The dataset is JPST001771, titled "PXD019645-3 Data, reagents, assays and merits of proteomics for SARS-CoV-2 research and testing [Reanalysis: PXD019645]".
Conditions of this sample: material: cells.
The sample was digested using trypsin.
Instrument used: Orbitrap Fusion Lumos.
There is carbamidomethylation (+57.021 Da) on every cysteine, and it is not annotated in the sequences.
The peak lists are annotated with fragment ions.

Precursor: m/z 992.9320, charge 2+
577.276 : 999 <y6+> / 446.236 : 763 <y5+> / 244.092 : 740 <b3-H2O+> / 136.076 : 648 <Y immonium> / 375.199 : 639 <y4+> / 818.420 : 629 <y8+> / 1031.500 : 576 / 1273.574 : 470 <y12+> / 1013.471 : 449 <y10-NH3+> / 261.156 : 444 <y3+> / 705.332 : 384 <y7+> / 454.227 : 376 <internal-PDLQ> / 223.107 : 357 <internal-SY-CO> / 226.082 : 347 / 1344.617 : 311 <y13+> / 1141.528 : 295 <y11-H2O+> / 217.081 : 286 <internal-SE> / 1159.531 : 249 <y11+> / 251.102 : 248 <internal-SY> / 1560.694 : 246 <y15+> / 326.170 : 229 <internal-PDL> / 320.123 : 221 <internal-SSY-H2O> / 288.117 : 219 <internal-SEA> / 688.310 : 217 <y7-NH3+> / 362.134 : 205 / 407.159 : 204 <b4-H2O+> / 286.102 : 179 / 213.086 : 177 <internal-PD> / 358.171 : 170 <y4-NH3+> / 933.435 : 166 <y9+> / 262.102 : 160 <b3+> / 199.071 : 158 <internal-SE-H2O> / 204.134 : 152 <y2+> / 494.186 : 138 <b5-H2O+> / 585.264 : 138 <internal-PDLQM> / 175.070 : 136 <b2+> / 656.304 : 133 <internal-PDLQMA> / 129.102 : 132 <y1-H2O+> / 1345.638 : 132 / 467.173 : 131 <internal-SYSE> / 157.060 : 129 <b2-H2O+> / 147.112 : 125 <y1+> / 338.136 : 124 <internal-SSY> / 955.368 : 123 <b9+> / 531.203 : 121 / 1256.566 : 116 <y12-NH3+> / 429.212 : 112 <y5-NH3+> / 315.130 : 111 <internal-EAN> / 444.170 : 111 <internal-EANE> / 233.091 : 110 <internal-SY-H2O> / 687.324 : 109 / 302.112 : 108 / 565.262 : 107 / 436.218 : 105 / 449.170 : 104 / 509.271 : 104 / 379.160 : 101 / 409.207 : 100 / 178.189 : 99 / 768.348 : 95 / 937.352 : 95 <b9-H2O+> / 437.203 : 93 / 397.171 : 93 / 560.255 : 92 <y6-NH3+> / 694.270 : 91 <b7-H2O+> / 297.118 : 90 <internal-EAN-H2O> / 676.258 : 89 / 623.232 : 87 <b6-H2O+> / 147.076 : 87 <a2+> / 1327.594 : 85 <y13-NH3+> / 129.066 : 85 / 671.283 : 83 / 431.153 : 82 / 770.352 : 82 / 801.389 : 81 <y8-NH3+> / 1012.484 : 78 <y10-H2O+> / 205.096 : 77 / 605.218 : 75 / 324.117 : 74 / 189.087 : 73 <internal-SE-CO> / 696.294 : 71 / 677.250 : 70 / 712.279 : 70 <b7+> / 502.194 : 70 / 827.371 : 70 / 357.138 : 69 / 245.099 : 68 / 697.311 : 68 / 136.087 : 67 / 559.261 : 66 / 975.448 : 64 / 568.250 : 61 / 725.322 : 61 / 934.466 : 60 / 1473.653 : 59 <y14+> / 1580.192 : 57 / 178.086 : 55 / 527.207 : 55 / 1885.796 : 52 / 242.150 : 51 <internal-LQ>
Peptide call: SSSYSEANEPDLQMANGGK
Confidence: secure
Alternatives: none found
PTMs: none
Elemental formula: C80H125N23O34S
Intensity explained: 75%
Neutral mass: 1983.849 Da
Residues the ladder does not order: none